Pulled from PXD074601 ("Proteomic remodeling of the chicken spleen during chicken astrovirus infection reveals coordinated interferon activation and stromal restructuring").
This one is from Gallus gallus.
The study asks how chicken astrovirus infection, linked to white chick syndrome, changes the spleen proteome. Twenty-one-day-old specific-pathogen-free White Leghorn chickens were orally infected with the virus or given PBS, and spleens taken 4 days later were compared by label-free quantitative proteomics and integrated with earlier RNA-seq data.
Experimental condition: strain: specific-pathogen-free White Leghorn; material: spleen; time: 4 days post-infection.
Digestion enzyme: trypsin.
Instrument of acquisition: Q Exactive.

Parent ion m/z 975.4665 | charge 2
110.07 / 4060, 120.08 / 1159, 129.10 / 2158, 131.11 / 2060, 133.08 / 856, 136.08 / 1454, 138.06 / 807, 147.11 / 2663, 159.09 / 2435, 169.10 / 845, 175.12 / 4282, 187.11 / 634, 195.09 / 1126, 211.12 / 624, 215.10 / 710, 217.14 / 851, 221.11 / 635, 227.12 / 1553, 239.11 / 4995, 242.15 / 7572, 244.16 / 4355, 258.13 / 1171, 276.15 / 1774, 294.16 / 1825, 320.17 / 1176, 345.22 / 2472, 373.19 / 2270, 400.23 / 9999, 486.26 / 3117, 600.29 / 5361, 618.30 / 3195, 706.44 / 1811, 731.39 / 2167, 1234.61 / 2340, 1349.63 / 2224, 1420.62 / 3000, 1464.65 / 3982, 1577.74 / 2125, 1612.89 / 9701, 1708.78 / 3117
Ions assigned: y_1 +R at 175.12; y_3 +PQ at 400.23; y_10 at 1234.61; y_11 +D at 1349.63; y_12 +D at 1464.65; y_13 +L at 1577.74; y_14 +M at 1708.78; b_2 +IQ at 242.15; b_3 +M at 373.19; F immonium at 120.08
Peptide: IQMLDDTQETFEVPQR [0.90]
PTMs: none
Molecular formula: C83H132N22O30S
Precursor error: -0.8 ppm
Explained intensity: 36%
Protein match: FERM, ARHGEF and pleckstrin domain-containing protein 1 (FARP1, F1P065)
Position in protein: 44-59
Taxon: Gallus gallus
Residues the ladder does not order: I1-Q2, T7-V13, P14-Q15